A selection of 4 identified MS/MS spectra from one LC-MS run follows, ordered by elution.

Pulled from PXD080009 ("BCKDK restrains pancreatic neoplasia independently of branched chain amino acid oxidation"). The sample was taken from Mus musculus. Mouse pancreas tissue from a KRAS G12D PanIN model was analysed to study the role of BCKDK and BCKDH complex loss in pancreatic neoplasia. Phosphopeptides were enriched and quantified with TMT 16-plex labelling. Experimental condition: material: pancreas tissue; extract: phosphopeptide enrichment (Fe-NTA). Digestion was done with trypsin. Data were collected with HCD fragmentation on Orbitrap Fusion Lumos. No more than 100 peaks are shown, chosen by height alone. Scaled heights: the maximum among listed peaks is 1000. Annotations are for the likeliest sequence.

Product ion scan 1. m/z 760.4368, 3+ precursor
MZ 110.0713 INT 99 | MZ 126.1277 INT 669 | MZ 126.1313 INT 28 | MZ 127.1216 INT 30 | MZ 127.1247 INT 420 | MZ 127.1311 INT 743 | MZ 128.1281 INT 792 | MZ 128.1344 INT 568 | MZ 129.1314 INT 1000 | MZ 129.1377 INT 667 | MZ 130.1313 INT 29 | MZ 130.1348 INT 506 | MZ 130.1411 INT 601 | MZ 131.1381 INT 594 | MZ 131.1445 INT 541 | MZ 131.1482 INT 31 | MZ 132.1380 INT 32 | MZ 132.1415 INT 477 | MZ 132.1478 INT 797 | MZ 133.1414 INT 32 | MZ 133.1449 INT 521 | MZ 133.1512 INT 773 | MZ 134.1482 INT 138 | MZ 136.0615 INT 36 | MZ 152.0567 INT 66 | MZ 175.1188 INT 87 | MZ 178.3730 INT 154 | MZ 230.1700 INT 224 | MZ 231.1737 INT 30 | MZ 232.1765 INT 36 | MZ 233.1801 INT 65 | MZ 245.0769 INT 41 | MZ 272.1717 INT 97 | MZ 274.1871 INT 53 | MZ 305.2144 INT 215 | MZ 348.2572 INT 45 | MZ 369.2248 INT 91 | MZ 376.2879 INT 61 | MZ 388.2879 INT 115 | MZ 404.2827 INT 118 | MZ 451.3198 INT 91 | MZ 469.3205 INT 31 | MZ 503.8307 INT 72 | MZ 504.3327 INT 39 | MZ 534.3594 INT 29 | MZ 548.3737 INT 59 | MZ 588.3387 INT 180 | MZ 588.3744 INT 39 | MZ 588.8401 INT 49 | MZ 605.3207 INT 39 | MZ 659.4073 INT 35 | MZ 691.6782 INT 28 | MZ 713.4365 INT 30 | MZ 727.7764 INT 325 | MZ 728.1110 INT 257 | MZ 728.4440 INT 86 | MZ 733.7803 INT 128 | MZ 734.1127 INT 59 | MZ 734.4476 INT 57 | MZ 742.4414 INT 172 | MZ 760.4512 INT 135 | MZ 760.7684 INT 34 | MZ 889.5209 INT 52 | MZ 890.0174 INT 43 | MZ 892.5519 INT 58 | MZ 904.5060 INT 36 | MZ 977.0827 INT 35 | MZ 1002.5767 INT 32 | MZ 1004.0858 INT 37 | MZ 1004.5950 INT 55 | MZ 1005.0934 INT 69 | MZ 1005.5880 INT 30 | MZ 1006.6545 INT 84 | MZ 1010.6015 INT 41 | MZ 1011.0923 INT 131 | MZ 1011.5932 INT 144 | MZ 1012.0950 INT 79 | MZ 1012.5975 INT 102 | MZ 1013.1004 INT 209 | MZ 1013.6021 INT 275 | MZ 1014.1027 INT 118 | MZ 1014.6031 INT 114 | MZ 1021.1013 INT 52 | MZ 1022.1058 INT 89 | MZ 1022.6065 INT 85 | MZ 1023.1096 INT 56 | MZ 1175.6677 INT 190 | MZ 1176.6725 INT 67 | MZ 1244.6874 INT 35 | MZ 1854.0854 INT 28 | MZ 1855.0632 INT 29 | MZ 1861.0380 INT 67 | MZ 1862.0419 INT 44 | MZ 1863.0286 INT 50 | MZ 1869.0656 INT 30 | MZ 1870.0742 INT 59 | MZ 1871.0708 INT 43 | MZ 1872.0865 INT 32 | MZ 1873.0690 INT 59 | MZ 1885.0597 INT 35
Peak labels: y1 +R = 175.1188, y2 +P = 272.1717, y5 +TSK[+304.2071] = 892.5519, y8 +PGE = 1175.6677, y8++ = 588.3387, b1 +[+304.2071]-V = 404.2827, b3++ +TK[+304.2071] = 469.3205, y9-H3PO4 = 1244.6874, y11-H3PO4++ = 889.5209, b4-H3PO4 = 1006.6545, b4-H3PO4++ = 503.8307, a1 = 376.2879, parent-H3PO4+++ = 727.7764, int. PGETSK[+304.2071] = 904.5060, cleaved tag = 305.2144, tag reporter = 126.1277, tag reporter = 126.1313, tag reporter = 127.1216, tag reporter = 127.1247, tag reporter = 127.1311, tag reporter = 128.1281, tag reporter = 128.1344, tag reporter = 129.1314, tag reporter = 129.1377, tag reporter = 130.1313, tag reporter = 130.1348, tag reporter = 130.1411, tag reporter = 131.1381, tag reporter = 131.1445, tag reporter = 131.1482, tag reporter = 132.1380, tag reporter = 132.1415, tag reporter = 132.1478, tag reporter = 133.1414, tag reporter = 133.1449, tag reporter = 133.1512, tag reporter = 134.1482, b4-H3PO4++ 13C = 504.3327, y8++ 13C = 588.8401, parent-H3PO4+++ 13C = 728.1110, parent-H3PO4+++ 13C2 = 728.4440, y11-H3PO4++ 13C = 890.0174, y8 13C = 1176.6725
Proposed peptides:
* [+304.2071]-VTK[+304.2071]S[+79.9663]PGETSK[+304.2071]PR | secure

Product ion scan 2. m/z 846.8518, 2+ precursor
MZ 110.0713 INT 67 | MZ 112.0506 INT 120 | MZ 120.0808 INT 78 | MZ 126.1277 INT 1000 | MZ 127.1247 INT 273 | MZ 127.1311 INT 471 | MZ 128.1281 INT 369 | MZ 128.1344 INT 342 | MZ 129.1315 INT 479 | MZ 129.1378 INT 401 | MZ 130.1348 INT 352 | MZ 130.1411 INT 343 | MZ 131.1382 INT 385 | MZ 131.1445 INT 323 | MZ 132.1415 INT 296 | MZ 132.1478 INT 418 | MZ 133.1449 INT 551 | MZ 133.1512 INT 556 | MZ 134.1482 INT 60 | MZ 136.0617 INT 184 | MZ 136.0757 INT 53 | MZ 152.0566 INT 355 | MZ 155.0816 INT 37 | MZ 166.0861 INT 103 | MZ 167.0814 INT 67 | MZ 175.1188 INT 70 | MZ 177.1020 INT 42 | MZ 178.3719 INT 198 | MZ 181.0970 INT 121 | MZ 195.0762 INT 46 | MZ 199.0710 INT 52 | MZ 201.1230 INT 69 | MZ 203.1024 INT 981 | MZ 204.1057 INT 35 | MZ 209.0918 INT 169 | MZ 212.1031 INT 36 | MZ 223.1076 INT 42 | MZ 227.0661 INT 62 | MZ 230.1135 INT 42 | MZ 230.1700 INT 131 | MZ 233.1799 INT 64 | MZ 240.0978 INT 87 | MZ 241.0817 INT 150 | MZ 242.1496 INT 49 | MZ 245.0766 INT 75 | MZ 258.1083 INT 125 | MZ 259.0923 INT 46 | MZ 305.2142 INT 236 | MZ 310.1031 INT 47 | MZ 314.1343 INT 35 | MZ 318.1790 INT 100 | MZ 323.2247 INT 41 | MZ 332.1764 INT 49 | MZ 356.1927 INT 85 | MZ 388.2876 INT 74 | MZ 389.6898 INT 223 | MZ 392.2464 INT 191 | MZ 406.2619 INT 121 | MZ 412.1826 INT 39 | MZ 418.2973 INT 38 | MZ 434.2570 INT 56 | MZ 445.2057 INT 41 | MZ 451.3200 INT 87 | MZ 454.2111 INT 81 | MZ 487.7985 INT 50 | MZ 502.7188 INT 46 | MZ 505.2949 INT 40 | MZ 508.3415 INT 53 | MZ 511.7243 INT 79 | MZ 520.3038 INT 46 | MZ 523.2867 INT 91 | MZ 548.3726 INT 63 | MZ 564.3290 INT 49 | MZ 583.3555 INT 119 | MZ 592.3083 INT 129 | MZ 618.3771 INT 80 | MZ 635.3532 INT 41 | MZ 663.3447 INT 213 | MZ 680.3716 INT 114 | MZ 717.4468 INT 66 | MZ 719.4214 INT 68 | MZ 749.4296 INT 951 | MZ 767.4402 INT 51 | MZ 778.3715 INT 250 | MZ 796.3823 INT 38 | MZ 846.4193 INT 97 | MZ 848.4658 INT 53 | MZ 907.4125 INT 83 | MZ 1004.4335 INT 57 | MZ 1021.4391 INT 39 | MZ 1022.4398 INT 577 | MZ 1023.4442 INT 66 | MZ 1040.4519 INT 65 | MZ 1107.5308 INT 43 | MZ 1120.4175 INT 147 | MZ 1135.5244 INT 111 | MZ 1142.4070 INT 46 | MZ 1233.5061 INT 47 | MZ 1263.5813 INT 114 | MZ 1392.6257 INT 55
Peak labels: y2 +PS = 203.1024, b1 +[+304.2071]-S = 392.2464, b2 +M = 523.2867, b7 = 1120.4175, b8 +L = 1233.5061, y3-H2O = 314.1343, b3-H3PO4 = 592.3083, b4-H3PO4 = 663.3447, b5-H3PO4 = 778.3715, b6-H3PO4 = 907.4125, b7-H3PO4 = 1022.4398, b8-H3PO4 = 1135.5244, b9-H3PO4 = 1263.5813, b10-H3PO4 = 1392.6257, cleaved tag = 305.2142, tag reporter = 126.1277, tag reporter = 127.1247, tag reporter = 127.1311, tag reporter = 128.1281, tag reporter = 128.1344, tag reporter = 129.1315, tag reporter = 129.1378, tag reporter = 130.1348, tag reporter = 130.1411, tag reporter = 131.1382, tag reporter = 131.1445, tag reporter = 132.1415, tag reporter = 132.1478, tag reporter = 133.1449, tag reporter = 133.1512, tag reporter = 134.1482, y2 13C = 204.1057, b7-H3PO4 13C = 1023.4442
Proposed peptides:
* [+304.2071]-SMS[+79.9663]ADEDLQEPS | secure

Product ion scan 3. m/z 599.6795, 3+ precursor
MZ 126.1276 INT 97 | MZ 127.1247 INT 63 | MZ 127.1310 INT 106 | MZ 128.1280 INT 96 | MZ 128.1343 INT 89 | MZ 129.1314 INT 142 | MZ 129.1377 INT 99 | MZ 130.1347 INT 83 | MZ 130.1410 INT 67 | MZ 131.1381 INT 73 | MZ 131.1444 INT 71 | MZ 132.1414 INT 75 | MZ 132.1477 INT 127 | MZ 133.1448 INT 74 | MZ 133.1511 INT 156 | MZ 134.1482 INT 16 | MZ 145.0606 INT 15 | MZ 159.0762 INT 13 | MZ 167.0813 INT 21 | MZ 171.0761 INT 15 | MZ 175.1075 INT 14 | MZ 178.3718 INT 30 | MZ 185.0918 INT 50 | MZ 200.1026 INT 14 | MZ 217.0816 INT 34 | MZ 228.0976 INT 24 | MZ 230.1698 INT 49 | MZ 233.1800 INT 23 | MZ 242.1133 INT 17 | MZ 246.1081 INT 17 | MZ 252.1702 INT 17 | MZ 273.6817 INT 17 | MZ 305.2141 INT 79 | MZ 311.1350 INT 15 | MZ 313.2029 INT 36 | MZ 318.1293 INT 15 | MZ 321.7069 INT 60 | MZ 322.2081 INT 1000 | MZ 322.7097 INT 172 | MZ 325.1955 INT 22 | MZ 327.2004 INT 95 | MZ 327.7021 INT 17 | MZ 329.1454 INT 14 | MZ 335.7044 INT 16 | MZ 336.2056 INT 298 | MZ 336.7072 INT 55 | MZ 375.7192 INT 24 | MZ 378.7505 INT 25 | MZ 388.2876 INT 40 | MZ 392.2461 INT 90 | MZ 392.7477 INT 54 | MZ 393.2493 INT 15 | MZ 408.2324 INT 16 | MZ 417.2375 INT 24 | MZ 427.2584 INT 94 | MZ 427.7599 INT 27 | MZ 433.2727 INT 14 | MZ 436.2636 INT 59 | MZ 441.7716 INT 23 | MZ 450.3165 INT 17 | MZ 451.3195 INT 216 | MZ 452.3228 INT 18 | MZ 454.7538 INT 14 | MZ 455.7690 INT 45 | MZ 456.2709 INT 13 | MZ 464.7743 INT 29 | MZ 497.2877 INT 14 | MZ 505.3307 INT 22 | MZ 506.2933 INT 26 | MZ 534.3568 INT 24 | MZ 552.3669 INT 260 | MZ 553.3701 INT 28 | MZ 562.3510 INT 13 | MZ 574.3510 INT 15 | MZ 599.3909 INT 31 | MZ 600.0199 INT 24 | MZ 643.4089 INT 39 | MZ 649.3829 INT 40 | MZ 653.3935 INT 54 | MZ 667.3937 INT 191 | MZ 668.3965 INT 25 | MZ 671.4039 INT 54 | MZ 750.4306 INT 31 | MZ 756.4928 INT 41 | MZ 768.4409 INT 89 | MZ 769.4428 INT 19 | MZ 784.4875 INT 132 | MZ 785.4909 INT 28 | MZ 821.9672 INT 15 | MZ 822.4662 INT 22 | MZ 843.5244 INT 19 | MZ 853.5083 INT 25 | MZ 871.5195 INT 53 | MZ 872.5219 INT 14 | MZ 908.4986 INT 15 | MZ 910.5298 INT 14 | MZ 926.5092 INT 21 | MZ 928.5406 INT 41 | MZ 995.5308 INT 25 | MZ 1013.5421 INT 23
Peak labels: y1 +K[+304.2071] = 451.3195, y2 +T = 552.3669, y3 +D = 667.3937, y4 +T = 768.4409, y6 +GT = 926.5092, y7 +S = 1013.5421, b1 +[+304.2071]-S = 392.2461, b2 +L = 505.3307, b3 +S[-18.0106] = 574.3510, b4 +P = 671.4039, b5 +L = 784.4875, b6 +S = 871.5195, b7 +G = 928.5406, y2-H2O = 534.3568, y3-H2O = 649.3829, y3-H2O++ = 325.1955, y4-H2O = 750.4306, y4-H2O++ = 375.7192, y6-H2O = 908.4986, y6-H2O++ = 454.7538, y7-H2O = 995.5308, b4-H2O = 653.3935, b6-H2O = 853.5083, b7-H2O = 910.5298, a4 = 643.4089, a5 = 756.4928, a6 = 843.5244, int. SGT-H2O = 228.0976, int. SGT = 246.1081, int. TTD = 318.1293, int. LS[-18.0106]PL = 393.2493, cleaved tag = 305.2141, tag reporter = 126.1276, tag reporter = 127.1247, tag reporter = 127.1310, tag reporter = 128.1280, tag reporter = 128.1343, tag reporter = 129.1314, tag reporter = 129.1377, tag reporter = 130.1347, tag reporter = 130.1410, tag reporter = 131.1381, tag reporter = 131.1444, tag reporter = 132.1414, tag reporter = 132.1477, tag reporter = 133.1448, tag reporter = 133.1511, tag reporter = 134.1482, y1 13C = 452.3228, y2 13C = 553.3701, y3 13C = 668.3965, y4 13C = 769.4428, b5 13C = 785.4909, b6 13C = 872.5219
Proposed peptides:
* [+304.2071]-SLS[-18.0106]PLSGTTDTK[+304.2071] | probable

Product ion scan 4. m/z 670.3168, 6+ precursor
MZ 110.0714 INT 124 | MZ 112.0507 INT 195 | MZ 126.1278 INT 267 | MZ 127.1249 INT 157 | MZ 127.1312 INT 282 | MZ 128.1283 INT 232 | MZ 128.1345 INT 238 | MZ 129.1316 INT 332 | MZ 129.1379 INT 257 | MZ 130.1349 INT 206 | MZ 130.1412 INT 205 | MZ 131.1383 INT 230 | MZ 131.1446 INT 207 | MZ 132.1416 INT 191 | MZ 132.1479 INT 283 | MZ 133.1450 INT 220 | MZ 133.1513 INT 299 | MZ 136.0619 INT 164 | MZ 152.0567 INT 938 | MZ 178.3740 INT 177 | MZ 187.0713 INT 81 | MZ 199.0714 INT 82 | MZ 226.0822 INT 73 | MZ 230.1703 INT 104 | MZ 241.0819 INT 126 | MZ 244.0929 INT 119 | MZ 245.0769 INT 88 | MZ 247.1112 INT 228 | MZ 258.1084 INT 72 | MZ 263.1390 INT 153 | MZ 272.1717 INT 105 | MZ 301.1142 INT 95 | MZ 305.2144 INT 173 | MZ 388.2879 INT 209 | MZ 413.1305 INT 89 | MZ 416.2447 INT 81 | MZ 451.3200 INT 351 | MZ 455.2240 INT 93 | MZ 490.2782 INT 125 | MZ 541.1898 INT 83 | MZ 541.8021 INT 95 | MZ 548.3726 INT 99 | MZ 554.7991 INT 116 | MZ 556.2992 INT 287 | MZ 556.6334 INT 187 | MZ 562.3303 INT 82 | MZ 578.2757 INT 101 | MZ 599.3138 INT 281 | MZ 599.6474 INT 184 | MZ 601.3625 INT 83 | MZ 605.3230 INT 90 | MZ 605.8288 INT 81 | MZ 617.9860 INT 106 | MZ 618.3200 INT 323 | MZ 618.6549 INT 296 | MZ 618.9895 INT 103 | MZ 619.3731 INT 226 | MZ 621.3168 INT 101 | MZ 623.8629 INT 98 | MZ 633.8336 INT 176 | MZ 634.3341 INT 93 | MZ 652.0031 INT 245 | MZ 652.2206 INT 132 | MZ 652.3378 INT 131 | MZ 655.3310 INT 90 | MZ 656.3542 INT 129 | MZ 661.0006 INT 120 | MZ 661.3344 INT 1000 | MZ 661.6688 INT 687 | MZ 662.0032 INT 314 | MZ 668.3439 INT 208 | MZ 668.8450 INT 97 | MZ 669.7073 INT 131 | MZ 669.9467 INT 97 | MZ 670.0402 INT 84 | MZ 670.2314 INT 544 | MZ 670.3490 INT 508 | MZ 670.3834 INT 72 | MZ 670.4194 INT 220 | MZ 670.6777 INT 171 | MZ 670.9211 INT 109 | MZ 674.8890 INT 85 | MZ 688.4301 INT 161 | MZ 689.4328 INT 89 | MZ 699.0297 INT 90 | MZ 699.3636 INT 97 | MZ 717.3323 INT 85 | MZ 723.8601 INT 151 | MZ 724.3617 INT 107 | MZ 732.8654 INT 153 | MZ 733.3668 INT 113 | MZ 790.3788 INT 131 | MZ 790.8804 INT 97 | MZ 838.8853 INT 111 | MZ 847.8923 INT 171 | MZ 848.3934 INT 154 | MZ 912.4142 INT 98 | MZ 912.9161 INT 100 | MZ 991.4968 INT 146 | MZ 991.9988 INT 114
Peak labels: y1 +K[+304.2071] = 451.3200, y5++ = 490.2782, y6++ +E = 554.7991, y7++ +T = 605.3230, y8++ +G = 633.8336, y9++ +S[+79.9663] = 717.3323, b2 +[+304.2071]-WA = 562.3303, b5++ +HDK[+304.2071] = 623.8629, b5+++ = 416.2447, b9+++ = 556.2992, b10+++ +E = 599.3138, b11+++ +G = 618.3200, b12++ +E = 991.4968, b12+++ = 661.3344, b13+++ +I = 699.0297, y9-H3PO4++ = 668.3439, y10-H3PO4++ = 732.8654, y11-H3PO4++ = 790.3788, y12-H3PO4++ = 847.8923, y13-H3PO4++ = 912.4142, H immonium = 110.0714, cleaved tag = 305.2144, tag reporter = 126.1278, tag reporter = 127.1249, tag reporter = 127.1312, tag reporter = 128.1283, tag reporter = 128.1345, tag reporter = 129.1316, tag reporter = 129.1379, tag reporter = 130.1349, tag reporter = 130.1412, tag reporter = 131.1383, tag reporter = 131.1446, tag reporter = 132.1416, tag reporter = 132.1479, tag reporter = 133.1450, tag reporter = 133.1513, b9+++ 13C = 556.6334, b10+++ 13C = 599.6474, y7++ 13C = 605.8288, b11+++ 13C = 618.6549, b11+++ 13C2 = 618.9895, y8++ 13C = 634.3341, b12+++ 13C = 661.6688, b12+++ 13C2 = 662.0032, y9-H3PO4++ 13C = 668.8450, b13+++ 13C = 699.3636, y10-H3PO4++ 13C = 733.3668, y11-H3PO4++ 13C = 790.8804, y12-H3PO4++ 13C = 848.3934, y13-H3PO4++ 13C = 912.9161, b12++ 13C = 991.9988
Proposed peptides:
* [+304.2071]-WAHDK[+304.2071]FSGEEGEIEDDES[+79.9663]GTENREEK[+304.2071] picked at isotope +1 | probable
* [+304.2071]-WAHDK[+304.2071]FSGEEGEIEDDESGT[+79.9663]ENREEK[+304.2071] picked at isotope +1 | outside chance
The site of the modification is ambiguous.